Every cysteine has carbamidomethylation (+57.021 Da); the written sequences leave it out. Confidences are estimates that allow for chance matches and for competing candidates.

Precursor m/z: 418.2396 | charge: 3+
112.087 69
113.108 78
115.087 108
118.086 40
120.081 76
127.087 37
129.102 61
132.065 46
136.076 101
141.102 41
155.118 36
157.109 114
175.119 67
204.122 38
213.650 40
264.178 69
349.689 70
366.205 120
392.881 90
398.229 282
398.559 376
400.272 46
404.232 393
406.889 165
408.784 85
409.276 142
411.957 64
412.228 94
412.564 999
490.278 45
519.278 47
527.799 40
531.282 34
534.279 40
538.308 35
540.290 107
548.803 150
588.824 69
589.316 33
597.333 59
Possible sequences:
  RIREFYRGR: 0.99
Explained intensity: 47%; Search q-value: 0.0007; Organism: Homo sapiens; Neutral mass: 1251.697 Da; Residues whose order the peaks leave open: I2-R3, F5-G8
Peak identities:
112.087 69 imm(R-NH3)
113.108 78 ?
115.087 108 ?
118.086 40 ?
120.081 76 imm(F)
127.087 37 b(2)-NH3++
129.102 61 ?
132.065 46 ?
136.076 101 imm(Y)
141.102 41 ?
155.118 36 ?
157.109 114 y(1)-H2O
175.119 67 y(1)
204.122 38 ?
213.650 40 b(3)++
264.178 69 ?
349.689 70 y(5)++
366.205 120 y(8)+++
392.881 90 ?
398.229 282 ?
398.559 376 ?
400.272 46 ?
404.232 393 ?
406.889 165 ?
408.784 85 ?
409.276 142 ?
411.957 64 ?
412.228 94 p-H2O+++
412.564 999 p-NH3+++
490.278 45 ?
519.278 47 ?
527.799 40 ?
531.282 34 b(8)-NH3++
534.279 40 y(4)-NH3
538.308 35 b(4)-NH3
540.290 107 y(8)-NH3++
548.803 150 y(8)++
588.824 69 ?
589.316 33 ?
597.333 59 ?

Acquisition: Species sampled: Homo sapiens. The sample: strain: BT245; material: cells; genotype: H3K27M knockout (mutant H3F3A allele disrupted); health: diffuse midline glioma, H3K27-altered; treatment: untreated; medium: tumour stem medium; extract: HLA class I immunoprecipitation (W6/32). Digestion protocol: none (no protease). Acquisition details: instrument Orbitrap Exploris 480, fragmentation HCD.